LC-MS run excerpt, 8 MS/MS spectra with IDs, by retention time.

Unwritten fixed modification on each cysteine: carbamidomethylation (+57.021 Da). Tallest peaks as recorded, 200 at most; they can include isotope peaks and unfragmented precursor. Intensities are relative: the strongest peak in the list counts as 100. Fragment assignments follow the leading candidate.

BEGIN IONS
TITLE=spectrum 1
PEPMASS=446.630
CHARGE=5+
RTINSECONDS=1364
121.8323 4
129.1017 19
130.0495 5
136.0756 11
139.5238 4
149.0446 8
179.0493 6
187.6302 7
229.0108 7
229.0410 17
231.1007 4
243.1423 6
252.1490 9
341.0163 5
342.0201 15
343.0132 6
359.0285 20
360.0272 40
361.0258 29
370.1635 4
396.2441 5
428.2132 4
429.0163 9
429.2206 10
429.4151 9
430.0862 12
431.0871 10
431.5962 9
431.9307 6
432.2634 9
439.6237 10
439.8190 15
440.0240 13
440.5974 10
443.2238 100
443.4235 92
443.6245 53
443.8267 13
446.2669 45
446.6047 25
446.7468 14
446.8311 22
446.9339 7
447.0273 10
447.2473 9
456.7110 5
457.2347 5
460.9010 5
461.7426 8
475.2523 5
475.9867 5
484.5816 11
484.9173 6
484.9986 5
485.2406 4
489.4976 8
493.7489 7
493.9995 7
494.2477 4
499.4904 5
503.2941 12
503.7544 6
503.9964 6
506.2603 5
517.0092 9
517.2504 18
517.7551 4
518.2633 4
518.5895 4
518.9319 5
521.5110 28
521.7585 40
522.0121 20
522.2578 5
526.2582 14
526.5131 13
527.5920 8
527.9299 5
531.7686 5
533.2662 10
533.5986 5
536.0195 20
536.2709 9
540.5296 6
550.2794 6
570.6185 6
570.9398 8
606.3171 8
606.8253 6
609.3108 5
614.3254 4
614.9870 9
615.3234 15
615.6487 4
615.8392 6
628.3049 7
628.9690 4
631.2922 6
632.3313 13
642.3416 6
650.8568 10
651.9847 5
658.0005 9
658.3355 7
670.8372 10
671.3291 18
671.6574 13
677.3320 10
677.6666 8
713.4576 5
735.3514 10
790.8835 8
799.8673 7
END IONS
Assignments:
m/z 187.6302: y3(2+)
m/z 503.2941: y4
m/z 252.1490: y4(2+)
m/z 632.3313: y5
m/z 615.3234: y10(2+)
m/z 650.8568: y11(2+)
m/z 614.9870: y15(3+)
m/z 658.0005: y16(3+)
m/z 533.2662: b13(3+)
m/z 671.3291: b16(3+)
m/z 243.1423: y4-H2O(2+)
m/z 614.3254: y5-H2O
m/z 550.2794: y9-NH3(2+)
m/z 606.3171: y10-H2O(2+)
m/z 642.3416: y11-NH3(2+)
m/z 370.1635: b3-NH3
m/z 456.7110: b7-NH3(2+)
m/z 790.8835: b13-NH3(2+)
m/z 443.2238: prec-NH3(5+)
m/z 443.4235: prec-NH3(5+) isotope
m/z 443.6245: prec-NH3(5+) 2nd isotope
m/z 443.8267: prec-NH3(5+) 3rd isotope
m/z 533.5986: b13(3+) isotope
m/z 658.3355: y16(3+) isotope
m/z 671.6574: b16(3+) isotope
Putative peptide: KEEERQEALRQAEEERKA
Reliability: good
Source protein: Complexin-1 (CPLX1, O14810)

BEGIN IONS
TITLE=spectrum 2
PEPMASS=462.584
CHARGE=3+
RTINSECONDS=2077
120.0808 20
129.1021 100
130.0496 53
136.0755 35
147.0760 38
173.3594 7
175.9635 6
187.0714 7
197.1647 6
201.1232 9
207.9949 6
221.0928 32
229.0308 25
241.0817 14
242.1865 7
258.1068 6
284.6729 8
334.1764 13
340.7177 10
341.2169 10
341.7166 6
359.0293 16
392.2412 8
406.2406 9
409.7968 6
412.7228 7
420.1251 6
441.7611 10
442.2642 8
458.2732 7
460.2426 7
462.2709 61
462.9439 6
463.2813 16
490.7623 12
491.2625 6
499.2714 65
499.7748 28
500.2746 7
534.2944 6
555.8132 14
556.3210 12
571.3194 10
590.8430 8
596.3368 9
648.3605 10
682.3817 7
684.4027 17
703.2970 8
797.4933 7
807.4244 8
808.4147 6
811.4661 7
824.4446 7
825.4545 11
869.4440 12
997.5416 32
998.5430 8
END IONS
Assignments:
m/z 147.0760: y1
m/z 811.4661: b7
m/z 406.2406: b7(2+)
m/z 441.7611: b8(2+)
m/z 997.5416: b9
m/z 499.2714: b9(2+)
m/z 555.8132: b10(2+)
m/z 130.0496: y1-NH3
m/z 258.1068: y2-H2O
m/z 490.7623: b9-NH3(2+)
m/z 442.2642: b8(2+) isotope
m/z 491.2625: b9-NH3(2+) isotope
m/z 499.7748: b9(2+) isotope
m/z 500.2746: b9(2+) 2nd isotope
m/z 998.5430: b9 isotope
Putative peptide: KPRQTSLADLEQ
Reliability: good
Source protein: Protein bassoon (BSN, Q9UPA5)

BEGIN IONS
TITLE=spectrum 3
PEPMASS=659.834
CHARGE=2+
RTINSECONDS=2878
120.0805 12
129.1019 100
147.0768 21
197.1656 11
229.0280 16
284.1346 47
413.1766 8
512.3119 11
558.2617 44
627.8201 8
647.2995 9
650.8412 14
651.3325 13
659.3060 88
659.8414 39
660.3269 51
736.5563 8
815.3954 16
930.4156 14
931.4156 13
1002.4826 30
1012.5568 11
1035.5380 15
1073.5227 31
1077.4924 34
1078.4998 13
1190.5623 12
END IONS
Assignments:
m/z 147.0768: y1
m/z 284.1346: y2
m/z 413.1766: y3
m/z 815.3954: y7
m/z 930.4156: y8
m/z 1077.4924: y9
m/z 1190.5623: y10
m/z 1035.5380: b9
m/z 650.8412: prec-H2O(2+)
m/z 651.3325: prec-NH3(2+)
m/z 120.0805: immonium F
m/z 931.4156: y8 isotope
m/z 1078.4998: y9 isotope
Putative peptide: KLFDSTTLEHQ
Reliability: firm
Source protein: Eukaryotic translation initiation factor 3 subunit I (EIF3I, Q13347)

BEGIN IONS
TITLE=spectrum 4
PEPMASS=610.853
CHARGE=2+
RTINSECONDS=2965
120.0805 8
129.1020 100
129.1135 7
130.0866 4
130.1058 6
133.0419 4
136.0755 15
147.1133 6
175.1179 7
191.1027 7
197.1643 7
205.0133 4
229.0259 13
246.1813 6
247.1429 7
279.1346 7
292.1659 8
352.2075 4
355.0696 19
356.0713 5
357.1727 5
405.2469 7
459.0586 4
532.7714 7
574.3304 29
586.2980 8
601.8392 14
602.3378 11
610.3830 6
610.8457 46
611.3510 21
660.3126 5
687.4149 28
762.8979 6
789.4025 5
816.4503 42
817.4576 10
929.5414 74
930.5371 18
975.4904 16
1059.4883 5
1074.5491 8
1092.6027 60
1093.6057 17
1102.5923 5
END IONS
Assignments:
m/z 175.1179: y1
m/z 574.3304: y5
m/z 687.4149: y6
m/z 816.4503: y7
m/z 929.5414: y8
m/z 1092.6027: y9
m/z 292.1659: b2
m/z 405.2469: b3
m/z 129.1135: immonium R
m/z 136.0755: immonium Y
m/z 817.4576: y7 isotope
m/z 930.5371: y8 isotope
m/z 1093.6057: y9 isotope
Putative peptide: KYLELGITQR
Reliability: firm
Source protein: Protein bassoon (BSN, Q9UPA5)

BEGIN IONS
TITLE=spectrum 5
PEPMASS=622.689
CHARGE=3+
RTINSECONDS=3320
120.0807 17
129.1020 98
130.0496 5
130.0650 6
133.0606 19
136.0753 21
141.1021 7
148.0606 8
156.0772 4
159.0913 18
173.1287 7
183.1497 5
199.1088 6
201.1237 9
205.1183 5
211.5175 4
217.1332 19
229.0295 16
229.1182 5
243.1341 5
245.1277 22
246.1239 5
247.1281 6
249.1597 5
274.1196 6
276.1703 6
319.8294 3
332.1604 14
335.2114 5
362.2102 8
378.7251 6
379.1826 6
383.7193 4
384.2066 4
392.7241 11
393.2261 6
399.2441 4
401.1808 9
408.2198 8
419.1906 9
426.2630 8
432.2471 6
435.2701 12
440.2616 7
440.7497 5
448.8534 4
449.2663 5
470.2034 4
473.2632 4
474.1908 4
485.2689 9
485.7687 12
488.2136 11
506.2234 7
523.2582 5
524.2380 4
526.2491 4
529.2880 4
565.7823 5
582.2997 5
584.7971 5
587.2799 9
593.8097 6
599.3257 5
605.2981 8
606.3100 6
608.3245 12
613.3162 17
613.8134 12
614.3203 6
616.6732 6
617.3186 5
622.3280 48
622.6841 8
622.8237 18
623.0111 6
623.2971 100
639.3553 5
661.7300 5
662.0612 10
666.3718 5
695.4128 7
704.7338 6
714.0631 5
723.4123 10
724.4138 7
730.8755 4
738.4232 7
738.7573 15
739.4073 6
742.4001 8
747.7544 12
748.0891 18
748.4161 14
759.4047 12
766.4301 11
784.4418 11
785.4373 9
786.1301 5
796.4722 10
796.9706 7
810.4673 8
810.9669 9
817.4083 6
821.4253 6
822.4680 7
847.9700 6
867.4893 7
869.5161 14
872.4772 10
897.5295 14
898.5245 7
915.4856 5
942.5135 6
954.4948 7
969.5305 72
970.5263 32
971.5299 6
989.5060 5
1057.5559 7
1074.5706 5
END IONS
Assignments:
m/z 148.0606: y1
m/z 247.1281: y2
m/z 759.4047: y6
m/z 872.4772: y7
m/z 969.5305: y8
m/z 485.2689: y8(2+)
m/z 784.4418: b7
m/z 392.7241: b7(2+)
m/z 897.5295: b8
m/z 449.2663: b8(2+)
m/z 810.4673: b14(2+)
m/z 130.0496: y1-H2O
m/z 229.1182: y2-H2O
m/z 766.4301: b7-H2O
m/z 383.7193: b7-H2O(2+)
m/z 384.2066: b7-NH3(2+)
m/z 440.2616: b8-H2O(2+)
m/z 440.7497: b8-NH3(2+)
m/z 616.6732: prec-H2O(3+)
m/z 723.4123: internal PLNREL
m/z 393.2261: b7(2+) isotope
m/z 724.4138: internal PLNREL isotope
m/z 810.9669: b14(2+) isotope
m/z 970.5263: y8 isotope
m/z 971.5299: y8 2nd isotope
Putative peptide: KRQGNLSLPLNRELVE
Reliability: good
Source protein: NAD kinase 2, mitochondrial (NADK2, Q4G0N4)

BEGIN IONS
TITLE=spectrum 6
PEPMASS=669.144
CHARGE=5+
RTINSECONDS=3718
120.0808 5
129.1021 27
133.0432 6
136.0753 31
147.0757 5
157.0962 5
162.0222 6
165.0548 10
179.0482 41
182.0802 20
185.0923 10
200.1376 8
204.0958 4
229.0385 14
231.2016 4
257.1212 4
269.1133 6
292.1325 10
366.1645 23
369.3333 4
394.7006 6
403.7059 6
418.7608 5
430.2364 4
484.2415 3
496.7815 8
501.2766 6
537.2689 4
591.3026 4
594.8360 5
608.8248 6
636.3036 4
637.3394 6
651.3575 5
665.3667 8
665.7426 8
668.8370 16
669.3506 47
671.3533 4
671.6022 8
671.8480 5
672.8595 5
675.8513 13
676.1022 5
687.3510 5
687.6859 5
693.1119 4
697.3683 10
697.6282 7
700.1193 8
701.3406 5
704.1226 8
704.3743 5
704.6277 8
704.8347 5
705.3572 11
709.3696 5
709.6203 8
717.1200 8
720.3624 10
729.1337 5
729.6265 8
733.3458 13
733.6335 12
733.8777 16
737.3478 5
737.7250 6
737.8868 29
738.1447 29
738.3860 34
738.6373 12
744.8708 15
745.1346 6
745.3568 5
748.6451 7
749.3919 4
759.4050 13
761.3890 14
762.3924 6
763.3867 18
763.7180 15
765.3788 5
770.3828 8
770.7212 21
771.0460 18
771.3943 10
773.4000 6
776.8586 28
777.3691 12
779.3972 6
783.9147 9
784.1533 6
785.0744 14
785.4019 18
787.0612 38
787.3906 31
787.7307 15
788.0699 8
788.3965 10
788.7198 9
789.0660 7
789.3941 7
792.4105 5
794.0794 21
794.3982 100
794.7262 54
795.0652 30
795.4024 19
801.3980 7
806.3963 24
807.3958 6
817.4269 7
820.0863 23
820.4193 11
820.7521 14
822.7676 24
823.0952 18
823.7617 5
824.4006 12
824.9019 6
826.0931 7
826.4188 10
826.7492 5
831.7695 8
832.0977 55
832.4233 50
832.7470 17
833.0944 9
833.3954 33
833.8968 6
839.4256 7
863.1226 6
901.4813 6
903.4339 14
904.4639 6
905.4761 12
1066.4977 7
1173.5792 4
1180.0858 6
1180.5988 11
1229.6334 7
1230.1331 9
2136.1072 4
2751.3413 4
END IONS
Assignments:
m/z 182.0802: y1
m/z 269.1133: y2
m/z 366.1645: y3
m/z 501.2766: b4
m/z 496.7815: b8(2+)
m/z 608.8248: b10(2+)
m/z 665.3667: b11(2+)
m/z 773.4000: b13(2+)
m/z 687.3510: b17(3+)
m/z 720.3624: b18(3+)
m/z 763.3867: b19(3+)
m/z 1180.0858: b20(2+)
m/z 787.0612: b20(3+)
m/z 1229.6334: b21(2+)
m/z 820.0863: b21(3+)
m/z 833.3954: y14-NH3(2+)
m/z 484.2415: b4-NH3
m/z 665.7426: prec-NH3(5+)
m/z 136.0753: immonium Y
m/z 687.6859: b17(3+) isotope
m/z 763.7180: b19(3+) isotope
m/z 787.3906: b20(3+) isotope
m/z 787.7307: b20(3+) 2nd isotope
m/z 788.0699: b20(3+) 3rd isotope
m/z 820.4193: b21(3+) isotope
m/z 820.7521: b21(3+) 2nd isotope
m/z 833.8968: y14-NH3(2+) isotope
m/z 1230.1331: b21(2+) isotope
Putative peptide: KTRDLHIQSHISENRDEVEAVKNLYPSY
Reliability: good
Source protein: Guanine deaminase (GDA, Q9Y2T3)

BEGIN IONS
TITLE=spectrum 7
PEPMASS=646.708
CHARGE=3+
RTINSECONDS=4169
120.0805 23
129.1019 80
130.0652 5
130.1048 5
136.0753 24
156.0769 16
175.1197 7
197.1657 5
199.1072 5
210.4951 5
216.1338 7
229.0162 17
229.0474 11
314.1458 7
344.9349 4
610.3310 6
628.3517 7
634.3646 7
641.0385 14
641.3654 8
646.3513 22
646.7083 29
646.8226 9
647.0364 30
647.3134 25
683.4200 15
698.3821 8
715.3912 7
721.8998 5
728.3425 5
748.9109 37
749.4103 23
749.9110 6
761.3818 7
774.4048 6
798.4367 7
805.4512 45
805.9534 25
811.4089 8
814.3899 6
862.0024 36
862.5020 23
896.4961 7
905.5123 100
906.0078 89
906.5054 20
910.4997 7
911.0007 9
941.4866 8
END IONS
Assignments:
m/z 175.1197: y1
m/z 683.4200: y6
m/z 798.4367: y7
m/z 634.3646: y11(2+)
m/z 698.3821: y12(2+)
m/z 748.9109: y13(2+)
m/z 805.4512: y14(2+)
m/z 862.0024: y15(2+)
m/z 905.5123: y16(2+)
m/z 216.1338: b2
m/z 628.3517: b11(2+)
m/z 896.4961: y16-H2O(2+)
m/z 199.1072: b2-NH3
m/z 641.0385: prec-NH3(3+)
m/z 646.7083: prec(3+)
m/z 749.4103: y13(2+) isotope
m/z 749.9110: y13(2+) 2nd isotope
m/z 805.9534: y14(2+) isotope
m/z 862.5020: y15(2+) isotope
m/z 906.0078: y16(2+) isotope
m/z 906.5054: y16(2+) 2nd isotope
Putative peptide: KSLLTQLRAEDLNIAPR
Reliability: firm
Source protein: 2-aminoethanethiol dioxygenase (ADO, Q96SZ5)

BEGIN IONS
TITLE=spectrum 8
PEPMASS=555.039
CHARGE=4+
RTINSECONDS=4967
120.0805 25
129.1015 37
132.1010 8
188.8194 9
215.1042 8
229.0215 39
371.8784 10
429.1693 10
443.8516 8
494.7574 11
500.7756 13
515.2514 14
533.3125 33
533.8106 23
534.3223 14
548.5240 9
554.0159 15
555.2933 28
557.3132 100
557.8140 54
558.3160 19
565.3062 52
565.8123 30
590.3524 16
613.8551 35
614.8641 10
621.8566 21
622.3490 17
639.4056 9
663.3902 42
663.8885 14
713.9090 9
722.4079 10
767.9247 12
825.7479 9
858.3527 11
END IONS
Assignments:
m/z 132.1010: y1
m/z 557.3132: y10(2+)
m/z 371.8784: y10(3+)
m/z 613.8551: y11(2+)
m/z 663.3902: y12(2+)
m/z 713.9090: y13(2+)
m/z 515.2514: b5
m/z 120.0805: b3-H2O(2+)
m/z 215.1042: internal VD
m/z 557.8140: y10(2+) isotope
m/z 558.3160: y10(2+) 2nd isotope
m/z 663.8885: y12(2+) isotope
Putative peptide: KGAEEM(ox)ETVIPVDVMRRAGI
Reliability: good
Source protein: Parkinson disease protein 7 (PARK7, Q99497)

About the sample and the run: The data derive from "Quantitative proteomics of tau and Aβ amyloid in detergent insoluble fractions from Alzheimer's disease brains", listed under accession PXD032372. organism=Homo sapiens. Recorded for this sample: material: frontal cortex; clinical group: Alzheimer's disease. The digestion used Lys-N. The instrument was Orbitrap Eclipse, and the fragmentation method was HCD.